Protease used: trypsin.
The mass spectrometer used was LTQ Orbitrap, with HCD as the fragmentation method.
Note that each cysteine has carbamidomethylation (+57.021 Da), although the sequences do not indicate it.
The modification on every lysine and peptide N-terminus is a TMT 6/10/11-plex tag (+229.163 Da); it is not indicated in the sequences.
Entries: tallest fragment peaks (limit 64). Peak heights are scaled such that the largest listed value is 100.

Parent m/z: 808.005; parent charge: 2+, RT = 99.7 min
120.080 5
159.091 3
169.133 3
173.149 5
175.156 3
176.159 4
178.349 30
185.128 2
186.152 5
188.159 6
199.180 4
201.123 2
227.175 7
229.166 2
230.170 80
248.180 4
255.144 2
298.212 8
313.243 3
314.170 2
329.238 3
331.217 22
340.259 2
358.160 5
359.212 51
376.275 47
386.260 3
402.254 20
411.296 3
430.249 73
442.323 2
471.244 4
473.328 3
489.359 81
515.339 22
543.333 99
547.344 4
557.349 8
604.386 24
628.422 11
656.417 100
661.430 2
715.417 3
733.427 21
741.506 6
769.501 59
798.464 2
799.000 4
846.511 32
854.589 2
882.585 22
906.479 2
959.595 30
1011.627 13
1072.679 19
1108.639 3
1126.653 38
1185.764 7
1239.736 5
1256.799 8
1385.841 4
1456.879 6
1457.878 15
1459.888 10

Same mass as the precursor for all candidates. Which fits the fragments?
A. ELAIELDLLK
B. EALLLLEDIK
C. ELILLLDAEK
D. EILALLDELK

B, namely EALLLLEDIK.

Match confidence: almost certain, 99%
Explained peaks:
mz,ion
185.13,internal AL
199.18,internal LL-CO
227.18,internal LL
230.17,whole tag
298.21,internal ALL
331.22,a1
340.26,internal LLL
358.16,internal LED
359.21,b1
376.28,y1
402.25,a2
411.30,internal ALLL
430.25,b2
471.24,internal LLED
489.36,y2
515.34,a3
543.33,b3
604.39,y3
628.42,a4
656.42,b4
715.42,y4-H2O
733.43,y4
741.51,a5
769.50,b5
799.00,prec-H2O^2+
846.51,y5
854.59,a6
882.59,b6
959.60,y6
1011.63,b7
1072.68,y7
1108.64,b8-H2O
1126.65,b8
1185.76,y8
1239.74,b9
1256.80,y9